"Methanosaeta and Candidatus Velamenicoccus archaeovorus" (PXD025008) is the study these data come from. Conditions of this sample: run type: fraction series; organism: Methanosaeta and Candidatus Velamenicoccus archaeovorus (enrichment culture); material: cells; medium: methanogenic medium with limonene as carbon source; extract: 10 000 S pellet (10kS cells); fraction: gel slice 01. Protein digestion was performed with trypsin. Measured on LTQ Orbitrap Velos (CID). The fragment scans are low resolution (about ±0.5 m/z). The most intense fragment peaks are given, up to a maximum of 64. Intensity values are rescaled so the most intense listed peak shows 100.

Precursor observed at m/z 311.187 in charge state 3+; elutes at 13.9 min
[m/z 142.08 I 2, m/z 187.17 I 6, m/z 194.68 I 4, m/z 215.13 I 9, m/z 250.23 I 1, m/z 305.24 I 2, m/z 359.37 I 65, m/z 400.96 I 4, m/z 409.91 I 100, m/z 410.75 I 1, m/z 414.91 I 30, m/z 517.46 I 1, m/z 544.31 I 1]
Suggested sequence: ITAEEIKK
Conf.: 0.99
PTMs: none
Elemental formula: C41H74N10O14
Calculated mass: 930.5386 Da
Bond coverage: 4 of 7
Observed mass: 930.539 Da
Order not fixed by the main ion series: A3-E4, I6-K8
Peak assignments: 409.91: y(7)++; 359.37: y(6)++; 414.91: b(4); 215.13: b(2); 187.17: a(2); 194.68: y(3)++; 400.96: y(7)-H2O++; 544.31: b(5)